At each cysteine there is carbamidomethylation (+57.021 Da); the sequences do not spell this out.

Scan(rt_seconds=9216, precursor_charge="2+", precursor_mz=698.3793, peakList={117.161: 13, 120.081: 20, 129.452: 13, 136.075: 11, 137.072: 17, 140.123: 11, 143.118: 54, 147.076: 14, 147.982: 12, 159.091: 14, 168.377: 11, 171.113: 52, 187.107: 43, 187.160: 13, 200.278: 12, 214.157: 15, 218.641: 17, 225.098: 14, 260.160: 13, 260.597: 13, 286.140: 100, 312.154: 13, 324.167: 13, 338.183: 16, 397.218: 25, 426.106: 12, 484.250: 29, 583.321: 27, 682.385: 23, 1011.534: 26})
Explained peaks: {"147.08": "y1 +Q", "260.16": "y2 +I", "397.22": "y3 +H", "484.25": "y4 +S", "583.32": "y5 +V", "682.39": "y6 +V", "1011.53": "y9 +DTL", "171.11": "b2 +GL", "286.14": "b3 +D", "143.12": "a2", "187.11": "int(VS)", "225.10": "int(SH)", "324.17": "int(VSH)", "338.18": "int(SHI)"}
Candidates, best first:
  GLDVDTLVVSHIQ: 99%
Precursor mass error: +2.5 ppm | Bonds covered: 9 of 12 | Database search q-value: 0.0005 | Termini: one end was not made by the enzyme | Stretches of unproven order: G1-L2, D5-L7

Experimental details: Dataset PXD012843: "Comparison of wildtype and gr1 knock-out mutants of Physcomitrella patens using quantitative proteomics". Source species: Physcomitrium patens. Conditions of this sample: material: protonema; treatment: high light; time: 1 h; mixed genotypes: wild type background (plastid roGFP2 sensor line) and gr1 knockout. Enzyme used for proteolysis: trypsin. The fragmentation method was HCD, and the measurements were made on Q Exactive.